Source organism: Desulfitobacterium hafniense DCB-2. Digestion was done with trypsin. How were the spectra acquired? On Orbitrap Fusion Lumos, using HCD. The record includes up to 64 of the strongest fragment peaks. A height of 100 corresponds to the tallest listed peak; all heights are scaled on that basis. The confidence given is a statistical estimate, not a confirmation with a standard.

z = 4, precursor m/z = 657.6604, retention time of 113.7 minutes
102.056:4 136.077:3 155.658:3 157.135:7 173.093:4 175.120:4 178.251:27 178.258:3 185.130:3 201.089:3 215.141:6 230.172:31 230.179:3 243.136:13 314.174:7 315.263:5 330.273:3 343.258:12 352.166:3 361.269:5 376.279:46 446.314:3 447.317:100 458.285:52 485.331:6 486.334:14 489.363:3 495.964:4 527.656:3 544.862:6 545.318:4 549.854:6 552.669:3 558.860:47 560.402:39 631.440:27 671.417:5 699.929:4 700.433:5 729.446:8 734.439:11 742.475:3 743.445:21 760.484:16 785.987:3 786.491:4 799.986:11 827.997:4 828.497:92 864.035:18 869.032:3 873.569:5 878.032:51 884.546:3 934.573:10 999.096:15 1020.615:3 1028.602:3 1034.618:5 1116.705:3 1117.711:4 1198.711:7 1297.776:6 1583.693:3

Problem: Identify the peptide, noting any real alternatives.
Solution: (+229.16)-LDSLTK(+229.16)PQGSLGVLEALAK(+229.16) (0.99)

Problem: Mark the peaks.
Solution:
447.317 → y2
828.497 → b12++
458.285 → b2
878.032 → b13++
558.860 → b6++
376.279 → y1
560.402 → y3
230.172 → whole tag
631.440 → y4
743.445 → b10++
760.484 → y5
999.096 → b15++
243.136 → int(LE)
343.258 → b1
799.986 → b11++
734.439 → b10-H2O++
934.573 → b14++
157.135 → int(AL-CO)
314.174 → int(LEA)
215.141 → int(LT)
549.854 → b6-H2O++
671.417 → b8++
1034.618 → b16++
873.569 → y6
315.263 → a1
700.433 → b9++ 13C
173.093 → int(EA-CO)
102.056 → imm. E
545.318 → b3
699.929 → b9++
869.032 → b13-H2O++
201.089 → int(EA)
185.130 → int(AL)
1116.705 → b6
742.475 → y5-H2O

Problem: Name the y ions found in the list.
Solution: y1, y2, y3, y4, y5 and y6.